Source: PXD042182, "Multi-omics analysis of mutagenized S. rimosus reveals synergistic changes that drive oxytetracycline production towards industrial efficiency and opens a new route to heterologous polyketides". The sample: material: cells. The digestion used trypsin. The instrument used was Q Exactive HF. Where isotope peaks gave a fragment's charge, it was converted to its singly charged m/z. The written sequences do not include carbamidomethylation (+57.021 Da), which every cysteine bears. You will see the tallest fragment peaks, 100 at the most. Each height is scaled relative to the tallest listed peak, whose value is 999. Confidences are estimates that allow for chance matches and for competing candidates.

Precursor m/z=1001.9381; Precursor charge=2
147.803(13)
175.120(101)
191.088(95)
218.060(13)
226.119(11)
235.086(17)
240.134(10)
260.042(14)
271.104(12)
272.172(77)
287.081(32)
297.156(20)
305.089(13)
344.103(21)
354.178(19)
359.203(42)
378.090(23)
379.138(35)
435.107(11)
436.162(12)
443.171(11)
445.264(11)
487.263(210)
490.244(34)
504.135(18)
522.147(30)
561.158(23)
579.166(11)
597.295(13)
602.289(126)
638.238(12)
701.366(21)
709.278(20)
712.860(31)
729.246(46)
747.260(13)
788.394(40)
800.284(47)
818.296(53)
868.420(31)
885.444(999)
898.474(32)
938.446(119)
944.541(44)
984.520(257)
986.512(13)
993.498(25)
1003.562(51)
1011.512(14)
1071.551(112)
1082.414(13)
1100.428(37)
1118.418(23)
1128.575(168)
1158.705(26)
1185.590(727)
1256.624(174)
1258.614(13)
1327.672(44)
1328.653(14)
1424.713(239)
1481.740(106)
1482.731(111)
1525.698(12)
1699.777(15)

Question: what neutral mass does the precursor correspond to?
With 1.00728 as the proton mass, (m/z − 1.00728) × 2 = 2001.862 Da.

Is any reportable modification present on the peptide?
Negative.

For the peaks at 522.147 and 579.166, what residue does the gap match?
Between the peaks lies a gap of 57.019, matching glycine (G), for which the residue mass is 57.021.

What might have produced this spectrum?
GSCGCGPAAGGSVPSVDQSPR [99%]

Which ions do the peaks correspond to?
m/z 175.120: y1+
m/z 218.060: CG internal
m/z 226.119: GPA internal
m/z 240.134: PAA internal
m/z 272.172: y2+
m/z 287.081: b3-H2O+
m/z 297.156: GPAA internal
m/z 305.089: b3+
m/z 344.103: b4-H2O+
m/z 354.178: PAAGG internal
m/z 359.203: y3+
m/z 378.090: CGC internal
m/z 487.263: y4+
m/z 504.135: b5-H2O+
m/z 522.147: b5+
m/z 561.158: b6-H2O+
m/z 579.166: b6+
m/z 602.289: y5+
m/z 701.366: y6+
m/z 712.860: y15++
m/z 729.246: b8-H2O+
m/z 747.260: b8+
m/z 788.394: y7+
m/z 800.284: b9-H2O+
m/z 818.296: b9+
m/z 868.420: y8-NH3+
m/z 885.444: y8+
m/z 984.520: y9+
m/z 1071.551: y10+
m/z 1100.428: b13-H2O+
m/z 1118.418: b13+
m/z 1128.575: y11+
m/z 1185.590: y12+
m/z 1256.624: y13+
m/z 1327.672: y14+
m/z 1424.713: y15+
m/z 1481.740: y16+
m/z 1482.731: y16+ isotope